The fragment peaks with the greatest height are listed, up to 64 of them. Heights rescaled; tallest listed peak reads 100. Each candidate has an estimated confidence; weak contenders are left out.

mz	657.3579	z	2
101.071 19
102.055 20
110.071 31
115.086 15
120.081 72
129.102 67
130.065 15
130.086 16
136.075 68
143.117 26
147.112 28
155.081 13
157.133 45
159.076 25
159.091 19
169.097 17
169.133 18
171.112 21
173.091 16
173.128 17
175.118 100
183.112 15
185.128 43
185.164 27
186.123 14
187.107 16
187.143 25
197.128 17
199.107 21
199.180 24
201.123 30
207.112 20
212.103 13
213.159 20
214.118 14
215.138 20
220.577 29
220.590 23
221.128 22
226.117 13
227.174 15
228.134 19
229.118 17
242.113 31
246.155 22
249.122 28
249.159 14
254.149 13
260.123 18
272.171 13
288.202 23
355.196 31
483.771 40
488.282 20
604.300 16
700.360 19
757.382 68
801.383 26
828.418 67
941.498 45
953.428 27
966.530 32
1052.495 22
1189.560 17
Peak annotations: b2+ = 159.076, y1+ = 175.118, internal AGP = 226.117, b3-H2O+ = 242.113, y2+ = 246.155, b3+ = 260.123, b4-H2O+ = 355.196, y4+ = 488.282, y6+ = 700.360, y7+ = 757.382, y8+ = 828.418, y9+ = 941.498
Match: TGTILAGPDIQ(+0.98)AR
Certainty: high
Chemical formula: C56H96N16O20
Monoisotopic mass: 1312.6987 Da
Matched intensity: 27%
Backbone bonds with an ion: 9 of 12
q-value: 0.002

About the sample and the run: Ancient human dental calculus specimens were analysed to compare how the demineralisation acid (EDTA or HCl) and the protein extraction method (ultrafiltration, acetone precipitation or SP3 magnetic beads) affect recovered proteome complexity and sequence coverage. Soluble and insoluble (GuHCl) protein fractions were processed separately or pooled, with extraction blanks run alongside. Experimental condition: organism: Homo sapiens; material: ancient dental calculus; protein fraction: insoluble (GuHCl). Digestion: trypsin.